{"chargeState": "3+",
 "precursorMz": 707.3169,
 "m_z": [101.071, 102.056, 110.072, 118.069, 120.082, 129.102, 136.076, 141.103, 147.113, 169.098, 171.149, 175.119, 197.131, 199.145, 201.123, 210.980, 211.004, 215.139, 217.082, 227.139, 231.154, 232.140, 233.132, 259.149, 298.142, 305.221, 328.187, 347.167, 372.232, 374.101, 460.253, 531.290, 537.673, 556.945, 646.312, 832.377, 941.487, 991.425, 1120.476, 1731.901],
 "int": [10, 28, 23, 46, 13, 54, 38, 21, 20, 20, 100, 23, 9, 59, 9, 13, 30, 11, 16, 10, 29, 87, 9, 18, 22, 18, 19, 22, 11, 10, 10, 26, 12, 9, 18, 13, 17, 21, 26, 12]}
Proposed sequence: VVELEDM[Oxidation]PAESEEDAIDGR, 0.99
Modified residues: oxidation on M7
Formula: C86H138N22O38S
Monoisotopic mass: 2118.9263 Da
Bond coverage: 11 of 18
Protein's organism: Cupriavidus necator
Observed mass: 2118.929 Da
Ions assigned: a_2 171.149, y_2 232.140, b_2 199.145, Imm-E 102.056, y_5 531.290, y_10 1120.476, y_1 175.119, int PAE 298.142, y_3 347.167, y_9 991.425, int PA-CO 141.103, int PA 169.098, b_3 328.187, y_6 646.312, int ES 217.082, b_7 832.377, y_4 460.253

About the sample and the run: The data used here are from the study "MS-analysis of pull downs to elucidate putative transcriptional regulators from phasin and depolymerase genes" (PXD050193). This one is from Cupriavidus necator H16. The peptides result from digestion with trypsin. The experiment used Q Exactive HF as its mass spectrometer. Fragment peaks have been charge-reduced to 1+ wherever their charge could be determined.